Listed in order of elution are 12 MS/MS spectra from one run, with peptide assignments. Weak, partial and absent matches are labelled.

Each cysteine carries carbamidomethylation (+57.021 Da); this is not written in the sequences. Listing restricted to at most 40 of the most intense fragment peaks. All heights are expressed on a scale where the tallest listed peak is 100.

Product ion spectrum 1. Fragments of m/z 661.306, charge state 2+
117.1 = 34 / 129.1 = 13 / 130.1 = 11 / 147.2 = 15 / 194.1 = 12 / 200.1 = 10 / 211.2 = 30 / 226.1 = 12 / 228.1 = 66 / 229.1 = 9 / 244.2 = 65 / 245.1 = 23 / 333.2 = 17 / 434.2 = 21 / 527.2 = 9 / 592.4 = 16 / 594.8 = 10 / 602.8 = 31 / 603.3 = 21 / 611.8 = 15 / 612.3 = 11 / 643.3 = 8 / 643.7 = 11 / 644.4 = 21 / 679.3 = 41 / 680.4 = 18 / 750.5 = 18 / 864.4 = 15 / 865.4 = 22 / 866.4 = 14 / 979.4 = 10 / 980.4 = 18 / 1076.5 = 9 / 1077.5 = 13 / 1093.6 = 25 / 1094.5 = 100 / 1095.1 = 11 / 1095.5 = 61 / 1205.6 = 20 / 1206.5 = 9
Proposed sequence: VQNDN(+0.98)ASSATWK, moderate, 75% / VQN(+0.98)DNASSATWK, very low, 20%
The peaks do not settle the modification site.
From protein: Carbamoyl-phosphate synthase L chain ATP-binding (Nmar_0273, A9A341); Organism: Nitrosopumilus maritimus
Annotated peaks under the best match:
129.1	y(1)-H2O+
147.2	y(1)+
200.1	a(2)+
211.2	b(2)-NH3+
228.1	b(2)+
333.2	y(2)+
434.2	y(3)+
592.4	y(5)+
602.8	y(11)-H2O++
611.8	y(11)++
643.3	b(6)+
679.3	y(6)+
680.4	y(6)+ iso1
750.5	y(7)+
865.4	y(8)+
866.4	y(8)+ iso1
980.4	y(9)+
1076.5	y(10)-H2O+
1077.5	y(10)-NH3+
1094.5	y(10)+
1205.6	y(11)-NH3+
1206.5	y(11)-NH3+ iso1

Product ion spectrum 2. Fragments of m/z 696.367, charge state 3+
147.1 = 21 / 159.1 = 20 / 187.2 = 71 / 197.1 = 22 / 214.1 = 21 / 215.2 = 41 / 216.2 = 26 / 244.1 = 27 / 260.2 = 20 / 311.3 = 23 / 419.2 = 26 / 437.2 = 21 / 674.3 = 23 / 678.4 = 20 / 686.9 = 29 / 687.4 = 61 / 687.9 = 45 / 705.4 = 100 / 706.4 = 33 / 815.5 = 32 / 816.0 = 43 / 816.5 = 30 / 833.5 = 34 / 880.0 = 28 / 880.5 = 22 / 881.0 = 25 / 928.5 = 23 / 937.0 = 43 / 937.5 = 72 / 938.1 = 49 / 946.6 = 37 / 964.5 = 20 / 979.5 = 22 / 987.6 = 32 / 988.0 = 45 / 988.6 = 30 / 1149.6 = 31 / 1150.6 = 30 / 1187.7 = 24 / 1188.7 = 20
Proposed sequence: ITNENTQVQILKPGMTGDK, very high, 99%
PTMs: none; From protein: Large ribosomal subunit protein uL18 (rpl18, A9A595); Organism: Nitrosopumilus maritimus
Annotated peaks:
147.1	y(1)+
187.2	a(2)+
197.1	b(2)-H2O+
215.2	b(2)+
244.1	y(2)-H2O+
311.3	b(3)-H2O+
705.4	y(7)+
706.4	y(7)+ iso1
815.5	y(15)++
833.5	y(8)+
880.0	y(16)++
937.0	y(17)++
946.6	y(9)+
987.6	y(18)++
1187.7	y(11)+
1188.7	y(11)+ iso1

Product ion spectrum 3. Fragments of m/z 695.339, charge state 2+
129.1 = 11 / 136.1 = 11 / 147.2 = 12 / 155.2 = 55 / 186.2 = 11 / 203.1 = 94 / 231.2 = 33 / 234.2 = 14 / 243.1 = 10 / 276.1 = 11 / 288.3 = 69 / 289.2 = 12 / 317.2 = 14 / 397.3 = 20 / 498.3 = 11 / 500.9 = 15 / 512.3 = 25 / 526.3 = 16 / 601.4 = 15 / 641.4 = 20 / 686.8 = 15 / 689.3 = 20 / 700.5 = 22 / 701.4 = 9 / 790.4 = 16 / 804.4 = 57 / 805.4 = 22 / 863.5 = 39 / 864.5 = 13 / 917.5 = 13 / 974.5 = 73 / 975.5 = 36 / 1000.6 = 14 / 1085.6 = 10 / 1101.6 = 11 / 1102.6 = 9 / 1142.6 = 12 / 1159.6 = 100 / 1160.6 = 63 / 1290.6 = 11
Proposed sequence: CDIHYVTPDLR as its M+1 isotope, very high, 99%
PTMs: only the fixed ones; From protein: Radical SAM domain protein (Nmar_0115, A9A154); Organism: Nitrosopumilus maritimus
Annotated peaks:
136.1	imm(Y)
276.1	b(2)+
288.3	y(2)+
498.3	a(4)+
500.9	y(8)++
526.3	b(4)+
601.4	y(5)+
689.3	b(5)+
700.5	y(6)+
701.4	y(6)+ iso1
863.5	y(7)+
864.5	y(7)+ iso1
1000.6	y(8)+
1101.6	b(9)+
1102.6	b(9)+ iso1

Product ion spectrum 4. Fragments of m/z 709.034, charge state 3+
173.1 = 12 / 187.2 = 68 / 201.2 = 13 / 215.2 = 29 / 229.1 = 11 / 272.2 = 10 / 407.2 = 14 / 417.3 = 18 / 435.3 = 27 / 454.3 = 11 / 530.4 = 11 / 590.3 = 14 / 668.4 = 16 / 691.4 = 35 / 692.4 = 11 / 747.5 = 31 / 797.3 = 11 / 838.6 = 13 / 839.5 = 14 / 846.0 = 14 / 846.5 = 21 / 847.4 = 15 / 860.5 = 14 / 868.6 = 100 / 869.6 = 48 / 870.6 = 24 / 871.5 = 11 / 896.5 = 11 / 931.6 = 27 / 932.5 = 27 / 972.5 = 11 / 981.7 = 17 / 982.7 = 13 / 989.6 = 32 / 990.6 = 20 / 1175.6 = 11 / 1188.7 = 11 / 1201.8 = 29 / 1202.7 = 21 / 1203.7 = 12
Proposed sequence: GTAQSTEIFTVGLQTGSGEIK as its M+1 isotope, high, 85%
PTMs: none; From protein: Biofilm-associated protein (Nmar_1399, A9A3N3); Organism: Nitrosopumilus maritimus
Annotated peaks:
417.3	a(5)+
590.3	y(6)+
691.4	y(7)+
692.4	y(7)+ iso1
868.6	b(18)++
932.5	y(9)+
989.6	y(10)+ or b(20)++

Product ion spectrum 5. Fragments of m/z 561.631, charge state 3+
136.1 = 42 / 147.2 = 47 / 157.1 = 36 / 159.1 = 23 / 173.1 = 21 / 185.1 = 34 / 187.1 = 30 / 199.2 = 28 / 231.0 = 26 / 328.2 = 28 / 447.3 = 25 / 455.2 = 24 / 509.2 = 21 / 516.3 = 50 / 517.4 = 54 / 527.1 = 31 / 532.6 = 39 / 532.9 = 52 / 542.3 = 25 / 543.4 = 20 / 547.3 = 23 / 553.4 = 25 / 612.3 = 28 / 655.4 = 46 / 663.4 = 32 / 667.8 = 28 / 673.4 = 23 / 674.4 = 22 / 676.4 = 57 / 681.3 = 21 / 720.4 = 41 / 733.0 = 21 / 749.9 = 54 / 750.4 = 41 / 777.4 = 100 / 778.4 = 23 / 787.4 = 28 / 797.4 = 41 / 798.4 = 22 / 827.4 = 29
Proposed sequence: SPFQSIDVNGVGSLIK plus a sodium ion in place of a proton (+21.982 Da), site not determined, high, 90%
From protein: pyruvate, phosphate dikinase (Nmar_0951, A9A2D6); Organism: Nitrosopumilus maritimus
Annotated peaks:
147.2	y(1)+
157.1	a(2)+
185.1	b(2)+
187.1	y(3)++
517.4	y(5)+
547.3	b(5)+
612.3	y(12)++ or b(12)++
673.4	y(7)+
676.4	y(13)++
749.9	y(14)++
787.4	y(8)+
797.4	b(7)+

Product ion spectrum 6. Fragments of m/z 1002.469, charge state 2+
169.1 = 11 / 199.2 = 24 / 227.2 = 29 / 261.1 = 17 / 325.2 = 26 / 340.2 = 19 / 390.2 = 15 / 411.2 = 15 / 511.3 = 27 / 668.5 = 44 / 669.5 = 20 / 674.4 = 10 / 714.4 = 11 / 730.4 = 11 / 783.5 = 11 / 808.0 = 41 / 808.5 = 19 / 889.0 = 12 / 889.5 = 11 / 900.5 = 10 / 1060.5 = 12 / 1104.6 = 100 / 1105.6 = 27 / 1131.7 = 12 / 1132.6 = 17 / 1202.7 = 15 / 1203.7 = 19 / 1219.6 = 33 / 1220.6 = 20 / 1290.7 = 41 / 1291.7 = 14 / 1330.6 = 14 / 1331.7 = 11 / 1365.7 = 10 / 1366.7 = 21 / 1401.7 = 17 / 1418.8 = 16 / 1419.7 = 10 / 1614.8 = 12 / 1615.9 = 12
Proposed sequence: MEEPVQADPFADLADEVK, high, 90%
PTMs: none; From protein: Blue (Type 1) copper domain protein (Nmar_1102, A9A4M0); Organism: Nitrosopumilus maritimus
Annotated peaks:
261.1	b(2)+
390.2	b(3)+
674.4	y(6)+
714.4	b(6)+
808.0	y(15)++
900.5	b(8)+
1104.6	y(10)+
1105.6	y(10)+ iso1
1202.7	y(11)-NH3+
1219.6	y(11)+
1220.6	y(11)+ iso1
1290.7	y(12)+
1291.7	y(12)+ iso1
1330.6	b(12)+
1331.7	b(12)+ iso1
1401.7	y(13)-NH3+
1418.8	y(13)+
1419.7	y(13)+ iso1
1614.8	y(15)+
1615.9	y(15)+ iso1

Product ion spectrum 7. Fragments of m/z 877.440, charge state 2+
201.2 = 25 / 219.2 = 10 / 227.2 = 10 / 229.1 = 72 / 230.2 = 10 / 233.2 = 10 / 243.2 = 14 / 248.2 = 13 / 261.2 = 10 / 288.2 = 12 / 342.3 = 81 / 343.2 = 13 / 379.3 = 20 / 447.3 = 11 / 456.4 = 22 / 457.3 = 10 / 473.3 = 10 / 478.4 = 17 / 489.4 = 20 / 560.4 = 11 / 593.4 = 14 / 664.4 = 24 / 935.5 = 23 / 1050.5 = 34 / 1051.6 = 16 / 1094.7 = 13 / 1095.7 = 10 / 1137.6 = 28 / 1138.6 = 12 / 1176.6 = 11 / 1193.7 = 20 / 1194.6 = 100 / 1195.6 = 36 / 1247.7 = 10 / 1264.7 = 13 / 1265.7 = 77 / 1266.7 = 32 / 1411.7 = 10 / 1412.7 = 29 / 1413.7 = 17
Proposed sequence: DLLFAGSN(+0.98)GTIADVMTK, very high, 98%
PTMs: deamidation on N8; From protein: Inosine-5'-monophosphate dehydrogenase (guaB, A9A5Y7); Organism: Nitrosopumilus maritimus
Annotated peaks:
201.2	a(2)+
229.1	b(2)+
248.2	y(2)+
342.3	b(3)+
379.3	y(3)+
478.4	y(4)+
489.4	b(4)+
560.4	b(5)+
593.4	y(5)+
664.4	y(6)+
935.5	y(9)+
1050.5	y(10)+
1051.6	y(10)+ iso1
1137.6	y(11)+
1138.6	y(11)+ iso1
1176.6	y(12)-H2O+
1194.6	y(12)+
1195.6	y(12)+ iso1
1247.7	y(13)-H2O+
1265.7	y(13)+
1266.7	y(13)+ iso1
1412.7	y(14)+
1413.7	y(14)+ iso1

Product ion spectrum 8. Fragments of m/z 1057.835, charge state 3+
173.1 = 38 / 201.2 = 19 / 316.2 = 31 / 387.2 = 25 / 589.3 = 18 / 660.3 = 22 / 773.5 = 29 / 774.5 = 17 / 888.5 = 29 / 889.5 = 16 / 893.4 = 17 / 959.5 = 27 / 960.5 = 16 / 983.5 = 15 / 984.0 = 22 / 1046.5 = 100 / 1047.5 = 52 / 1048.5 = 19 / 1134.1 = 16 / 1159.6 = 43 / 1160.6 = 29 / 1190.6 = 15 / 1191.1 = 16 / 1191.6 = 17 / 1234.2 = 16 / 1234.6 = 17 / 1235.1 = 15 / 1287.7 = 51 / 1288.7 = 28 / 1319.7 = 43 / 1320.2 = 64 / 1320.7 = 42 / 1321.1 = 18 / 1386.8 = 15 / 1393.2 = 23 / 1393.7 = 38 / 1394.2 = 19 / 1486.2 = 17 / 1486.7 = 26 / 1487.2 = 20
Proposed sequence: TVDAFGNSLDSVSVDQQVQISADLANGQDR plus a sodium ion in place of a proton (+21.982 Da), site not determined, high, 90%
From protein: Uncharacterized protein (Nmar_1547, A9A4Y9); Organism: Nitrosopumilus maritimus
Annotated peaks:
173.1	a(2)+
201.2	b(2)+
316.2	b(3)+
387.2	b(4)+
589.3	y(5)+
660.3	y(6)+
773.5	y(7)+
774.5	y(7)+ iso1
888.5	y(8)+
889.5	y(8)+ iso1
893.4	b(17)++
959.5	y(9)+
960.5	y(9)+ iso1
983.5	y(18)++
1046.5	y(10)+
1047.5	y(10)+ iso1
1134.1	y(21)++
1159.6	y(11)+
1160.6	y(11)+ iso1
1190.6	y(22)++
1234.2	y(23)++
1287.7	y(12)+
1288.7	y(12)+ iso1
1319.7	y(25)++
1386.8	y(13)+
1393.2	y(26)++
1486.2	y(28)++

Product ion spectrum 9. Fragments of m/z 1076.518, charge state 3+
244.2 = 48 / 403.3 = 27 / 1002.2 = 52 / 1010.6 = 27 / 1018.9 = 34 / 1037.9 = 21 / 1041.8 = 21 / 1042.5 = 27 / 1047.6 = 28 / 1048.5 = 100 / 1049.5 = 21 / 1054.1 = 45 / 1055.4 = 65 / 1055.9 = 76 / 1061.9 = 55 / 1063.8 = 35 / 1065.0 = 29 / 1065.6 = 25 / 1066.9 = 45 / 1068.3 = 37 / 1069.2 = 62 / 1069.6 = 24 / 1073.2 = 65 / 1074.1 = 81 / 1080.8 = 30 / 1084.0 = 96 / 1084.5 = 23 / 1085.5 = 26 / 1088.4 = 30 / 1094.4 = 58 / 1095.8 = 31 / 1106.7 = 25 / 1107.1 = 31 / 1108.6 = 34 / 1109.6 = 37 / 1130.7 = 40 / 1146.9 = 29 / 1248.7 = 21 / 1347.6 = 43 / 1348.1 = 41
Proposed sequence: FTATITTGGPLWTQDGFYTVTAQQFNDPK with a sodium ion in place of a proton (+21.982 Da) (unlocalised), low, 40%
Annotated peaks:
244.2	y(2)+
403.3	b(4)-H2O+
1042.5	b(11)-H2O+
1048.5	y(9)+
1049.5	y(9)+ iso1
1084.5	y(18)++
1248.7	y(11)+
1347.6	b(13)+ or y(24)++

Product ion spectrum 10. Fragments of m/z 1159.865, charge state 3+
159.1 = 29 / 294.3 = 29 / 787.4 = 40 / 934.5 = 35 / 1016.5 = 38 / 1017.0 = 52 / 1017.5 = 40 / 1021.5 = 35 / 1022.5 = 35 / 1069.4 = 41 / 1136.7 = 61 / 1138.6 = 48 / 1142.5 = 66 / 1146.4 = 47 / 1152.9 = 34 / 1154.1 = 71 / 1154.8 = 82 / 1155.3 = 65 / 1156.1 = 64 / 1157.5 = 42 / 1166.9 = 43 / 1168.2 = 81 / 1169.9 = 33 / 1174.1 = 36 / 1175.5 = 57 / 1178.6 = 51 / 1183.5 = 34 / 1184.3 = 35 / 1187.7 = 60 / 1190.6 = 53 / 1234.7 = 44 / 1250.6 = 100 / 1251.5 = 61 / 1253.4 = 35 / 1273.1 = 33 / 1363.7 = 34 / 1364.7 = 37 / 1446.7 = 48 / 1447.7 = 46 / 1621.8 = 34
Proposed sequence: LFWNNMKPN(+0.98)GGGEPGGSIADAINDSFGSFSDFK, moderate, 70% / LFWN(+0.98)NMKPNGGGEPGGSIADAINDSFGSFSDFK, very low, 10% / LFWNN(+0.98)MKPNGGGEPGGSIADAINDSFGSFSDFK, very low, 5%
The peaks do not settle the modification site.
From protein: Superoxide dismutase (Nmar_0394, A9A591); Organism: Nitrosopumilus maritimus
Annotated peaks under the best match:
159.1	imm(W)
294.3	y(2)+
787.4	y(7)+
934.5	b(7)+ or y(8)+
1016.5	y(20)++
1021.5	y(9)+
1022.5	b(20)++
1136.7	y(10)+
1146.4	b(9)+
1154.1	parent-H2O+++
1166.9	y(24)++
1250.6	y(11)+
1251.5	y(11)+ iso1
1363.7	y(12)+
1364.7	y(12)+ iso1
1446.7	b(13)+
1447.7	b(13)+ iso1

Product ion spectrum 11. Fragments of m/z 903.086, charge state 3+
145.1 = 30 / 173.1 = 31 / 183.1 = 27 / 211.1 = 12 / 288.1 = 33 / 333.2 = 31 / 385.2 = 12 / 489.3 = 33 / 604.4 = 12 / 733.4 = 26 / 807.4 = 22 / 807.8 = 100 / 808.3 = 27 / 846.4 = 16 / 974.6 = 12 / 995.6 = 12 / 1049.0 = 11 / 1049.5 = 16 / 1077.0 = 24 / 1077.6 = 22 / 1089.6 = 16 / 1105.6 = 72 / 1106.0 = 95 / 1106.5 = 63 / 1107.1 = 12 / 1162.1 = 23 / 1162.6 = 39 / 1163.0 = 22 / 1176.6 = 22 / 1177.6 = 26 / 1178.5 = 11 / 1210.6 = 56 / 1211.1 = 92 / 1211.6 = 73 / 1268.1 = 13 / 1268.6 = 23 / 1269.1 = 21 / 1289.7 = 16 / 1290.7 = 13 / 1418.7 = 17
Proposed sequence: TADPLGGSYYLEELSDQIEDGVWK, carrying a sodium ion in place of a proton (+21.982 Da) at an undetermined site, high, 90%
From protein: Methylmalonyl-CoA mutase, large subunit (Nmar_0954, A9A2D9); Organism: Nitrosopumilus maritimus
Annotated peaks:
145.1	a(2)+
173.1	b(2)+
288.1	b(3)+
333.2	y(2)+
385.2	b(4)+
489.3	y(4)+
604.4	y(5)+
733.4	y(6)+
846.4	y(7)+
974.6	y(8)+
1049.0	y(17)++
1077.0	y(18)++
1089.6	y(9)+
1105.6	y(19)++
1162.1	y(20)++
1176.6	y(10)+
1211.1	y(21)++
1268.1	y(22)++
1289.7	y(11)+
1290.7	y(11)+ iso1
1418.7	y(12)+ or b(13)+

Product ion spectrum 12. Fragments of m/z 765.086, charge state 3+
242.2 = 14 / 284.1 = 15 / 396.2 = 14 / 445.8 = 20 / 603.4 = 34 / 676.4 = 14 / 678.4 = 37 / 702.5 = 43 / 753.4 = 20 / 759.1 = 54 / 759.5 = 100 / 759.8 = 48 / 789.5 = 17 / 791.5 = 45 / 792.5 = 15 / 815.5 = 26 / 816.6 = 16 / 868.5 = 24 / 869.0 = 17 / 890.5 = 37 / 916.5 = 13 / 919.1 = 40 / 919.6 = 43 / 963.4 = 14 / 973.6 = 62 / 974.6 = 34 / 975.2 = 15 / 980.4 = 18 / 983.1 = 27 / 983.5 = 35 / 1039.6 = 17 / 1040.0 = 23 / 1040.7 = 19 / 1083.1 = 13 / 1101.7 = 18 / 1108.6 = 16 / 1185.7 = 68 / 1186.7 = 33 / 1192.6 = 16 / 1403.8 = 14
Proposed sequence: QSLQTGETLVLQGTLVSLVER + a sodium ion in place of a proton (+21.982 Da) (site open), high, 90%
Annotated peaks:
603.4	y(5)+
702.5	y(6)+
759.5	parent-H2O+++
815.5	y(7)+
816.6	y(7)+ iso1
868.5	y(16)++
916.5	y(8)+
919.1	y(17)++
963.4	b(9)-NH3+
973.6	y(9)+
974.6	y(9)+ iso1
980.4	b(9)+
983.5	y(18)++
1040.0	y(19)++
1083.1	y(20)++
1101.7	y(10)+
1192.6	b(11)+

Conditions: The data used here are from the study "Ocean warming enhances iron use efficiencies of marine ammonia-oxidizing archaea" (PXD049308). The analysed material came from Nitrosopumilus maritimus SCM1. Experimental condition: strain: SCM1; material: whole cells; medium: trace metal clean medium with 1 mM ammonia. The enzyme used for digestion was trypsin. Analysis was carried out on Orbitrap Fusion. Fragment m/z values are accurate only to about 0.5.